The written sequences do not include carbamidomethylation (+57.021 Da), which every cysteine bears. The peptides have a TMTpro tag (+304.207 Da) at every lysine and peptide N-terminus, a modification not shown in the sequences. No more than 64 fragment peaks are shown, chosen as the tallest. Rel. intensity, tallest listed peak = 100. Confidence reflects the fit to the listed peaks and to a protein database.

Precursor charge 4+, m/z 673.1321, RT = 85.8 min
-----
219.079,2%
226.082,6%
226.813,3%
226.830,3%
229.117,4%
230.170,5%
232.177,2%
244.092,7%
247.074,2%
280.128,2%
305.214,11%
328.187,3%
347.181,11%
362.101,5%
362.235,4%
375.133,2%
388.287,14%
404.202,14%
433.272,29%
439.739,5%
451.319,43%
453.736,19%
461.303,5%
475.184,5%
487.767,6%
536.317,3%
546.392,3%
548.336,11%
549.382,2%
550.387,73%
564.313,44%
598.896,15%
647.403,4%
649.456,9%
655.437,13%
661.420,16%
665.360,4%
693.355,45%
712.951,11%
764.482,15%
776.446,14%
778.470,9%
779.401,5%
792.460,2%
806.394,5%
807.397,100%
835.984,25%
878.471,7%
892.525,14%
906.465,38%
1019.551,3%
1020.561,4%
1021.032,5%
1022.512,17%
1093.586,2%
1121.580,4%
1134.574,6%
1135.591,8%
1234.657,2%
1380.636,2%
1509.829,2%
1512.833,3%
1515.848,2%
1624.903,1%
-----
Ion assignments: y1 +K at 451.32 | y2 +V at 550.39 | y3 +V at 649.46 | y4 +D at 764.48 | y5 2+ +K at 598.90 | y6 2+ +L at 655.44 | y7 2+ +D at 712.95 | y8 2+ +M at 778.47 | y9 2+ +D at 835.98 | y10 2+ +I at 892.53 | b1 +G at 362.24 | b2 +A at 433.27 | b3 +M at 564.31 | b4 +E at 693.36 | b5 +N at 807.40 | b6 +V at 906.47 | b7 +I at 1019.55 | b8 +D at 1134.57 | b10 +MD at 1380.64 | b13 2+ +LKD at 1021.03 | a3 at 536.32 | a4 at 665.36 | a5 at 779.40 | a6 at 878.47 | int. DM-CO at 219.08 | int. EN-H2O at 226.08 | int. ID at 229.12 | int. EN at 244.09 | int. DM at 247.07 | int. VID at 328.19 | int. DMD at 362.10 | int. MEN at 375.13 | int. IDMD at 475.18 | int. LK at 546.39 | int. KD at 548.34 | int. KDV at 647.40 | int. DLK at 661.42 | int. DLKD at 776.45 | int. MDLK at 792.46 | intact tag at 305.21 | b7 M+1 at 1020.56
Peptide call: GAMENVIDMDLKDVVK
Posterior probability: 99%
Chemical formula: C99[13C]21H204N22[15N]6O35S2
Precursor error: -0.7 ppm
Intensity explained: 82%
Measured neutral mass: 2688.499 Da
Order not shown by the fragments: none

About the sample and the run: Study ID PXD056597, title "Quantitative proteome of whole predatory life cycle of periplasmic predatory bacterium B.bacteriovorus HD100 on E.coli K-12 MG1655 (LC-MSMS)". Sample origin: Bdellovibrio bacteriovorus HD100. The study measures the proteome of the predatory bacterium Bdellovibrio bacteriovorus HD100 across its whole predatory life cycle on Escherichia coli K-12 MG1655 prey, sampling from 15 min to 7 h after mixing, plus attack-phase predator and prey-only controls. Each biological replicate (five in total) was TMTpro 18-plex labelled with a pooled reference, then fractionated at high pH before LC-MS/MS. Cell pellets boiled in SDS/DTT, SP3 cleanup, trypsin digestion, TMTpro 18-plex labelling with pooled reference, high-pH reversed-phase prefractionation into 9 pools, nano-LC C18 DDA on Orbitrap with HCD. Digestion enzyme: trypsin. Data acquired on Orbitrap Fusion Lumos.